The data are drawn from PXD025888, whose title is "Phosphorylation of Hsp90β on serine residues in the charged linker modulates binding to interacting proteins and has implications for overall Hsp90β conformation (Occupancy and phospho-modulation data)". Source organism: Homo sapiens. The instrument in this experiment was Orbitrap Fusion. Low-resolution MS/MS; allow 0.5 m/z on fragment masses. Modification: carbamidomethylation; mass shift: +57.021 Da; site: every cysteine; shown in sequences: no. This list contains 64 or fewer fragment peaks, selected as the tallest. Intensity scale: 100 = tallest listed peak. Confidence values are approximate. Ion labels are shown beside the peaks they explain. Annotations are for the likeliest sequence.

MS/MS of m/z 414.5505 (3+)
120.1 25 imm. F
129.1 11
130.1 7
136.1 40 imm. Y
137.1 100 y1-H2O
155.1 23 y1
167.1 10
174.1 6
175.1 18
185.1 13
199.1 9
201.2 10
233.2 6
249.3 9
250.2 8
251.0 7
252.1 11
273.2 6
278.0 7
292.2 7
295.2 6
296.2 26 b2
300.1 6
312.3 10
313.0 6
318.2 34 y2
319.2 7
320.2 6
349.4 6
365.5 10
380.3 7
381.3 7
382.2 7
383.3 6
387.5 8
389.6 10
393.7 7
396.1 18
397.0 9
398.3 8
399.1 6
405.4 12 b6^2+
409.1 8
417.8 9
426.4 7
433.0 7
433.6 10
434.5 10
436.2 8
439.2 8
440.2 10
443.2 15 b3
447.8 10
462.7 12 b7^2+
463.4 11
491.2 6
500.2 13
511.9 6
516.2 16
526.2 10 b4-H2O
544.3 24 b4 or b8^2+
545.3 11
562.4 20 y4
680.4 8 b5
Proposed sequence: R[Label:13C(6)15N(4)]EFTK[Label:13C(6)15N(2)]EDYK[Label:13C(6)15N(2)]
Estimated confidence: near certain, 99%
PTMs: a heavy SILAC label on R1, a heavy SILAC label on K5 and a heavy SILAC label on K9 | Elemental formula: C36[13C]18H82N6[15N]8O18 | Theoretical neutral mass: 1240.6298 Da | Mass error: -0.1 ppm | Share of listed intensity explained: 44% | Backbone bonds with an ion: 6 of 8 | Protein match: UBX domain-containing protein 4 (UBXN4, Q92575) | Residues: 369-377 | Organism: Homo sapiens | Order taken from the database: R1-E2, T4-K5